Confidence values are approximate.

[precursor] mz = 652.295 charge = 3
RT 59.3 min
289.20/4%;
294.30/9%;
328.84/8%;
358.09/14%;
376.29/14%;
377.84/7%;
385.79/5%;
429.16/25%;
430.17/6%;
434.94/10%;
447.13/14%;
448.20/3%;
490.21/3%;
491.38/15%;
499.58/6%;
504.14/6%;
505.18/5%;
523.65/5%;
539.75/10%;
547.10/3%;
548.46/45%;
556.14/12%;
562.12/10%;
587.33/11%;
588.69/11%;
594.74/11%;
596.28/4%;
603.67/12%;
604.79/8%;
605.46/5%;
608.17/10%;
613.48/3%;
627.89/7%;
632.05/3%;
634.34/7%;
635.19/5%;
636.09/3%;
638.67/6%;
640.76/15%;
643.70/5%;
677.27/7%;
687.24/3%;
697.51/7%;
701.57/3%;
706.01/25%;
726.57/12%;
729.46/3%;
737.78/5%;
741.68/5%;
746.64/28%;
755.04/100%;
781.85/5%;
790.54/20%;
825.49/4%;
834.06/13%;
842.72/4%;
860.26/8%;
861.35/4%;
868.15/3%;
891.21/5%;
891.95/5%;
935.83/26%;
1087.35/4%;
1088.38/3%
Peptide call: (ac)-MDSAGQDINLNS(ph)PNK(tmt), confident
Calculated monoisotopic mass: 1953.8706 Da
Species: Homo sapiens
Measured neutral mass: 1953.863 Da
Order not shown by the fragments: M1-D2, S3-A4, Q6-I8, N11-S12
Peak identities:
- b2, 289.20
- y3 2+, 294.30
- y4-H3PO4 2+, 328.84
- b3-H2O, 358.09
- y1, 376.29
- y5-H3PO4 2+, 385.79
- b4-H2O, 429.16
- b4-H2O M+1, 430.17
- y5 2+, 434.94
- b4, 447.13
- b4 M+1, 448.20
- y2, 490.21
- y6 2+, 491.38
- b5, 504.14
- y7 2+, 548.46
- y8-H3PO4 2+, 556.14
- y3, 587.33
- y9-H3PO4 2+, 613.48
- y11-H3PO4 2+, 706.01
- y10 2+, 726.57
- y11 2+, 755.04
- y12 2+ or b14 2+, 790.54
- y13 2+, 834.06
- b8, 860.26
- b8 M+1, 861.35
- b10, 1087.35
- b10 M+1, 1088.38

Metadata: The sample derives from Homo sapiens. The sample: strain: HEK293T; material: cells; extract: phosphopeptide enrichment (Fe-NTA); fraction: 2. The digesting enzyme was trypsin. MS2 spectra: CID, acquired on Orbitrap Fusion Lumos. Fragment masses are of low resolution, good to about 0.5 m/z.